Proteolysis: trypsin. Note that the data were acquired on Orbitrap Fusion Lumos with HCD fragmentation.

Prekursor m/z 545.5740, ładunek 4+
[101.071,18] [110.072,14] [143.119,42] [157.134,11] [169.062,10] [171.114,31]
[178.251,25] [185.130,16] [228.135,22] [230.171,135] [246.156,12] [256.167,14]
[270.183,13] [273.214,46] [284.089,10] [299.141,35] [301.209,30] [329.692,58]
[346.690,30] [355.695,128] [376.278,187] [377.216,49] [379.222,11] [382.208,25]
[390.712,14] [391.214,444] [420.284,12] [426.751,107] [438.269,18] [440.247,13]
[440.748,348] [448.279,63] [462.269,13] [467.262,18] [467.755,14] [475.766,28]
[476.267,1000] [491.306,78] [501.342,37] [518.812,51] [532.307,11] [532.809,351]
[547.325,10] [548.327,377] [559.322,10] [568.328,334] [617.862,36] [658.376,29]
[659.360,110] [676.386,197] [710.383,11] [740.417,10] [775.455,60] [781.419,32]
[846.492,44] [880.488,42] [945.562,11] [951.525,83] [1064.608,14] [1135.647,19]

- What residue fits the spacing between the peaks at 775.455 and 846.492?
  A difference of 71.037 is observed; it matches alanine (A), residue mass 71.037.

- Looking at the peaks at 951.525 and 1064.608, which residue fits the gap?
  For a gap of 113.083, the match is leucine or isoleucine (L/I), with residue mass 113.084.

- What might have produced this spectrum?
  [+229.1629]-AHGTNAVAIAVVAVQGDK[+229.1629]
Conf.: high
Next best: nothing close

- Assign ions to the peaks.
  y1 (376.278), y2 (491.306), y2^2 (246.156), y3 (548.327), y4 (676.386), y5 (775.455), y6 (846.492), y7 (945.562), b1 (301.209), b2 (438.269), b5 (710.383), b5^2 (355.695), b6 (781.419), b6^2 (391.214), b7 (880.488), b7^2 (440.748), b8 (951.525), b8^2 (476.267), b9 (1064.608), b9^2 (532.809), b10 (1135.647), b10^2 (568.328), b11^2 (617.862), y4-H2O (658.376), y4-NH3 (659.360), y4-H2O^2 (329.692), y5-H2O^2 (379.222), b5-H2O^2 (346.690), b6-H2O^2 (382.208), b8-H2O^2 (467.262), b8-NH3^2 (467.755), b10-H2O^2 (559.322), a1 (273.214), int(AV-CO) (143.119), int(AI-CO) (157.134), int(AV) (171.114), int(AI) (185.130), int(VQ) (228.135), int(AIA) (256.167), int(AVV) (270.183), Q immonium (101.071), H immonium (110.072), tag ion (230.171)

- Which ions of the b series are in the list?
  b1, b2, b5, b6, b7, b8, b9, b10 and b11.

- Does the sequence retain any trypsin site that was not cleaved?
  Count: 0.